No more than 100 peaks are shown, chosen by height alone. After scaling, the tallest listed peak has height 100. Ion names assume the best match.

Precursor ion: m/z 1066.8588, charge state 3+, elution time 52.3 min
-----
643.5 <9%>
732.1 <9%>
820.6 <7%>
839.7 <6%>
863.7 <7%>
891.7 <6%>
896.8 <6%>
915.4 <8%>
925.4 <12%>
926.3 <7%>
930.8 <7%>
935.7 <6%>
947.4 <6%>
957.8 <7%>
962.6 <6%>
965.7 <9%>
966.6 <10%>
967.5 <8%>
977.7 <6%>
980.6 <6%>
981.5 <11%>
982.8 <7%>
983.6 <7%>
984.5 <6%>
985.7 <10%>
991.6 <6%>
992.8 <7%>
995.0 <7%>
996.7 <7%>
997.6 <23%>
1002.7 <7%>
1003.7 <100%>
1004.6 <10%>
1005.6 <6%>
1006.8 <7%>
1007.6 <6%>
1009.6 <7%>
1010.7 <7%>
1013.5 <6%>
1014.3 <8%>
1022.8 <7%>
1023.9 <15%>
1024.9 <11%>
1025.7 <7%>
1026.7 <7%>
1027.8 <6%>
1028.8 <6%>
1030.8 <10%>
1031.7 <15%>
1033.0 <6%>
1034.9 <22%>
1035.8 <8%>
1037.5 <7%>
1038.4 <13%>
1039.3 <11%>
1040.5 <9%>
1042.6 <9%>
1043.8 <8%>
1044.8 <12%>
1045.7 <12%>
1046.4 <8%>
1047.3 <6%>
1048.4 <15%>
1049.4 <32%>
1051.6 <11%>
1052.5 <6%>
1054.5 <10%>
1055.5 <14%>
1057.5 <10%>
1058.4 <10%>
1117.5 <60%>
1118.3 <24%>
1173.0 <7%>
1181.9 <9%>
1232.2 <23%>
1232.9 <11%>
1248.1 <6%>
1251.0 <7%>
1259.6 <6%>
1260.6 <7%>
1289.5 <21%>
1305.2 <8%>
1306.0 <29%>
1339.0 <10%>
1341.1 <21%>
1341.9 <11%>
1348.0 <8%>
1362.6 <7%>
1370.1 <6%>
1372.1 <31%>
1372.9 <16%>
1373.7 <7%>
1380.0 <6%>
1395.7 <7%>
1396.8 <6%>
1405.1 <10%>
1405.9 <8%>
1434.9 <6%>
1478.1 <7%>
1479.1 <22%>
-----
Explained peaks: 820.6 = y7, 732.1 = y13^2, 925.4 = y17^2, 1033.0 = y19^2 +TD, 1181.9 = y22^2 +Q[Deamidated]PA, 1232.2 = y23^2 +T, 1306.0 = y24^2 +F, 1341.1 = y25^2 +A, 1405.1 = y26^2 +Q, 1479.1 = y27^2 +F, 1046.4 = b9-17, 1117.5 = y21^2 or b10-17, 1047.3 = b9-17+i
Best hit: NQFQAFTQ[Deamidated]PATDGLSEPDVFAIAPFRSSR
How sure: 25%
Other possibilities: NQFQAFTQPATDGLSEPDVFAIAPFRSSR with an M+1 precursor (20%); another sequence or form (55%)
Deamidation and a 13C precursor both add about 1 Da.
Observed mass: 3197.555 Da

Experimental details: Sample conditions: run type: standard; material: synthetic tryptic peptide pool. Mass spectrometer Orbitrap Fusion ETD, fragmentation CID. The fragment scans are low resolution (about ±0.5 m/z). Material: synthetic peptides.